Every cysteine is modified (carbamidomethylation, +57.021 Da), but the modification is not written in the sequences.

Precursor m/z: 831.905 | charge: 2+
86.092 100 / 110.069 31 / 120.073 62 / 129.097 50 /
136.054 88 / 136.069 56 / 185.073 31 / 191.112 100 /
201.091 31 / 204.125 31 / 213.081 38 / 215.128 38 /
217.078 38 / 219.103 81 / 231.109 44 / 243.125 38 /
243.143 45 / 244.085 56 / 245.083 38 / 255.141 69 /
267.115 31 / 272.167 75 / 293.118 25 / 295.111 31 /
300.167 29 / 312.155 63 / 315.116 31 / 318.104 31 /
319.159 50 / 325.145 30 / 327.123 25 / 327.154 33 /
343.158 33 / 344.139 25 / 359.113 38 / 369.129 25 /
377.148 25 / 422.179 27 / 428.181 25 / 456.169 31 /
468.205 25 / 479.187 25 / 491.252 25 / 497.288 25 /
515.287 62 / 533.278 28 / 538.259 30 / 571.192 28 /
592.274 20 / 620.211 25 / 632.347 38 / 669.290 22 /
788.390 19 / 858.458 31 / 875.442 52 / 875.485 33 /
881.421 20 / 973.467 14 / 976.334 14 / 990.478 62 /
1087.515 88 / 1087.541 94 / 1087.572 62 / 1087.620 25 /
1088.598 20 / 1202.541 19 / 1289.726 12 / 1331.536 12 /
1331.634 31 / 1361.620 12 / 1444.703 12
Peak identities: y9 = 1087.52 | y2 = 272.17 | y2-NH3 = 255.14 | y8 = 990.48 | y7 = 875.44 | y5 = 632.35 | y4 = 533.28 | y10 = 1202.54
Peptide candidates:
1) FAIEDPDNEVNFPR	0.99
Elemental formula: C74H107N19O25
Calculated mass: 1661.7686 Da
Share of listed intensity explained: 16%
Bond coverage: 7 of 13
From protein: Nitrate reductase alpha chain (narG, P42175)
Organism: Bacillus subtilis
Measured neutral mass: 1661.795 Da
Order taken from the database: F1-E4, N8-E9, N11-F12, P13-R14

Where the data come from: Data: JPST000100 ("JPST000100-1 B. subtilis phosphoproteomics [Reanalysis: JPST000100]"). The sample is from Bacillus subtilis. Sample conditions: extract: phosphopeptide enrichment. The sample was digested using trypsin. Which instrument? TripleTOF 5600.